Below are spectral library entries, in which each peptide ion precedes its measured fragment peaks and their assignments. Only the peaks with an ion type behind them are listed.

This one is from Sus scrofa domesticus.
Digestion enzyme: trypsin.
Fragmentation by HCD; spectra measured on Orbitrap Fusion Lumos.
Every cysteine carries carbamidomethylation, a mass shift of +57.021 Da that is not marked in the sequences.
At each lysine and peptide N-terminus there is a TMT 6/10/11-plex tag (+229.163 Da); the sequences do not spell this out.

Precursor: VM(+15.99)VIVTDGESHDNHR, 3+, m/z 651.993
```
  110.071 | 14 imm. H
  158.092 | 5 y1-NH3
  175.119 | 33 y1
  230.170 | 100 cleaved tag
  301.243 | 6 a1
  329.238 | 13 b1
  339.657 | 5 y5^2
  409.194 | 6 y3-NH3
  412.276 | 8 b2-CH4SO
  426.220 | 14 y3
  476.274 | 18 b2
  511.344 | 16 b3-CH4SO
  541.247 | 8 y4
  547.347 | 9 a3
  575.342 | 22 b3
  624.428 | 14 b4-CH4SO
  678.306 | 5 y5
  688.426 | 10 b4
  765.337 | 9 y6
  951.400 | 8 y8
  1066.427 | 5 y9
  1167.475 | 5 y10
```
How sure: 0.99

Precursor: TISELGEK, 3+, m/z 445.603
```
  230.170 | 90 cleaved tag
  244.157 | 8 y2-H2O^2
  303.222 | 15 a1
  331.218 | 60 b1
  376.276 | 100 y1
  416.307 | 18 a2
  426.290 | 7 b2-H2O
  487.307 | 14 y2-H2O
  503.339 | 16 a3
  505.318 | 32 y2
  513.323 | 49 b3-H2O
  531.333 | 76 b3
  544.329 | 9 y3-H2O
  562.339 | 93 y3
  632.381 | 62 a4
  642.365 | 22 b4-H2O
  660.375 | 87 b4
  675.423 | 7 y4
```
How sure: 0.99